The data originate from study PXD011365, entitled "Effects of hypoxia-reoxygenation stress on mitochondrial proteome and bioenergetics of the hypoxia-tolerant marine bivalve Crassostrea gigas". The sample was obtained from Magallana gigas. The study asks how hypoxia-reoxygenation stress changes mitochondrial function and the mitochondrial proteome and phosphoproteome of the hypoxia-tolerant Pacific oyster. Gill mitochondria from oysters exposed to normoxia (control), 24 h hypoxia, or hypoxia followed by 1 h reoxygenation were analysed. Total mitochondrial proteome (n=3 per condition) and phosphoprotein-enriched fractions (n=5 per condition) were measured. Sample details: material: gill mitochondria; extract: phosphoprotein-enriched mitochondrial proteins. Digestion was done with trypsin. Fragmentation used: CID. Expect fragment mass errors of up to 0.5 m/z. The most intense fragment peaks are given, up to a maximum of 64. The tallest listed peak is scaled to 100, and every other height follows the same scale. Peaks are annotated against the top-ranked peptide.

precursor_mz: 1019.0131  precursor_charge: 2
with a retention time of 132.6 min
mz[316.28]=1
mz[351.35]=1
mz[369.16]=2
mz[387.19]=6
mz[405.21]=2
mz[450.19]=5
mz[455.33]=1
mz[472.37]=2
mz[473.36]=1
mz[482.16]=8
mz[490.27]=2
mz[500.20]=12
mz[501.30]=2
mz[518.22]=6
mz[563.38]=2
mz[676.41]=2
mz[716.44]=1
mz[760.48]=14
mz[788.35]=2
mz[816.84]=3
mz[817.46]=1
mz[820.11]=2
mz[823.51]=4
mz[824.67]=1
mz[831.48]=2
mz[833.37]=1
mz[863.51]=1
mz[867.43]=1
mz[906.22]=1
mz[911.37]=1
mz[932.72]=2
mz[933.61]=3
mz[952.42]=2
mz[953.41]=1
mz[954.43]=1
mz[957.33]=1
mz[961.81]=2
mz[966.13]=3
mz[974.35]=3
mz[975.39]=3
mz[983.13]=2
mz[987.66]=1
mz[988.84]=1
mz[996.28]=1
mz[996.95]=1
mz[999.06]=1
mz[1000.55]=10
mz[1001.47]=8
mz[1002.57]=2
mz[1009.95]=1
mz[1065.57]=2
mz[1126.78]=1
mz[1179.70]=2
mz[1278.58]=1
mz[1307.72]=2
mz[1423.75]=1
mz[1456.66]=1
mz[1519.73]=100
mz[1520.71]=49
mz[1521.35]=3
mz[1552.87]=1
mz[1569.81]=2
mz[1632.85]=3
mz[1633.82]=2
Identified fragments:
450.19	y4
676.41	y6
823.51	y7
952.42	y8
1065.57	y9
1179.70	y10
1307.72	y11
1519.73	y13
760.48	y13 2+
1632.85	y14
816.84	y14 2+
405.21	b4
518.22	b5
387.19	b4-H2O
500.20	b5-H2O
1569.81	b14-H2O
490.27	a5
501.30	b5-H2O M+1
824.67	y7 M+1
953.41	y8 M+1
1520.71	y13 M+1
1633.82	y14 M+1
Peptide: ATMTIPDQNLEFLISESK (high, 99%)
Formula: C89H145N21O31S
Mass error: -1.0 ppm
Intensity explained: 72%
Backbone bonds with an ion: 9 of 17
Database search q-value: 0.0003